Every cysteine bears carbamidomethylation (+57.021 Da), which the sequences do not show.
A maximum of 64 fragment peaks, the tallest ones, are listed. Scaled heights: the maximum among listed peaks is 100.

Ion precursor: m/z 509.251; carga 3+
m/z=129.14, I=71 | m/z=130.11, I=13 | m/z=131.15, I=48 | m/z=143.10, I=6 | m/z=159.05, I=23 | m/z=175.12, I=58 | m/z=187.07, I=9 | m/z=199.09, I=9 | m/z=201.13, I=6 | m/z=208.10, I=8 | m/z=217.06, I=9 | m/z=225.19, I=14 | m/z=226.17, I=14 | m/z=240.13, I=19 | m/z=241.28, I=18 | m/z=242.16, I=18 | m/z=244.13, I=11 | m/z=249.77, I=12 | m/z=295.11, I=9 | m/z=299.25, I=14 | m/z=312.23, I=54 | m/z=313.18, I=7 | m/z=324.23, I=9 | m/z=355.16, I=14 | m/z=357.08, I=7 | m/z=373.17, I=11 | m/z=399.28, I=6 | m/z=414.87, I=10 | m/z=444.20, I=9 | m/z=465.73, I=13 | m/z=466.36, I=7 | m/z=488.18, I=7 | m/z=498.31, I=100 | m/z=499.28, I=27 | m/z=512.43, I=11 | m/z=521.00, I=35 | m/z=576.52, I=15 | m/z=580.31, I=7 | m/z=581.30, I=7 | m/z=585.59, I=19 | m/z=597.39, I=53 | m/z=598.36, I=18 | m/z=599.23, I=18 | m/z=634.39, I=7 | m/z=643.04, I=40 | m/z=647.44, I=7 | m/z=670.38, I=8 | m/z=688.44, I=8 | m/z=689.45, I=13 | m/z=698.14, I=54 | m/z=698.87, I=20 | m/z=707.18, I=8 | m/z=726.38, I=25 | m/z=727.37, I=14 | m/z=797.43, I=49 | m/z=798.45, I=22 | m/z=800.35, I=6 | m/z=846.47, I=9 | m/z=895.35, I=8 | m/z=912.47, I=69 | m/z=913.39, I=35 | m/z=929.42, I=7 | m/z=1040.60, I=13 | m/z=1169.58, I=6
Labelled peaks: y1 (175.12); y2 (312.23); y3 (498.31); y3^2 (249.77); y4 (597.39); y5 (726.38); y6 (797.43); y6^2 (399.28); y7 (912.47); y8 (1040.60); y8^2 (521.00); y9 (1169.58); y9^2 (585.59); y10^2 (643.04); y11^2 (707.18); b3 (357.08); b7 (800.35); b8 (929.42); y2-NH3 (295.11); y4-NH3 (580.31); y7-NH3 (895.35); y9-H2O^2 (576.52); b2-NH3 (225.19); imm(W) (159.05); y3+i (499.28); y4+i (598.36); y5+i (727.37); y6+i (798.45); y7+i (913.39)
Likeliest peptide: LQDEKDAEVWHR
Chance of being right: 0.99
Other candidates: nothing close
Modified residues: none
Calculated mass: 1524.7321 Da
Cleavages seen: 11 of 11
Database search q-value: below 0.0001
Measured neutral mass: 1524.731 Da

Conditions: The sample comes from Mycolicibacterium smegmatis. Sample details: material: whole cells; medium: Middlebrook 7H9; time: mid-exponential phase (OD600 0.8); genotype: nagA deletion mutant. The sample was digested using trypsin. Spectra were acquired on Orbitrap Fusion. Fragment m/z values are accurate only to about 0.5.